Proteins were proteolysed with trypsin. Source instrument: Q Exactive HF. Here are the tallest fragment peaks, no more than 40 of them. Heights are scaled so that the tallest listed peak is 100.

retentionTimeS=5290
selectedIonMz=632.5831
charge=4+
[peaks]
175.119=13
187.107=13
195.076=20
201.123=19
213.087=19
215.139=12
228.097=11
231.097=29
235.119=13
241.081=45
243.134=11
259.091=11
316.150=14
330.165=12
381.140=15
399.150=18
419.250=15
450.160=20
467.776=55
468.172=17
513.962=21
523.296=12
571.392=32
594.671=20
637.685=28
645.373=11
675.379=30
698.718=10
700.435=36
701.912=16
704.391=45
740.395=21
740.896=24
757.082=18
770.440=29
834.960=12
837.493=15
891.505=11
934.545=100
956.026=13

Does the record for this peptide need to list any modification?
No modifications to list.

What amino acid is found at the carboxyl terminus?
R, arginine.

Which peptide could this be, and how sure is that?
EEGTSLELEHLNLQPHEGLLLR
Assignment confidence: confident, 99%
Other candidates: n/a

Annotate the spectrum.
y8+	934.545
y8++	467.776
b2-H2O+	241.081
y18+++	704.391
y6+	700.435
y5+	571.392
y17+++	675.379
y13++	770.440
a2+	231.097
y16+++	637.685
y13+++	513.962
y15+++	594.671
internal-SL	201.123
y20+++	757.082
b4-H2O+	399.150
y12++	701.912
y7++	419.250
y7+	837.493
y1+	175.119
y16++	956.026
internal-PH	235.119
y14++	834.960
y9-NH3++	523.296
internal-LE-CO	215.139
internal-SLE	330.165
b2+	259.091
y15++	891.505
y11++	645.373
internal-LE	243.134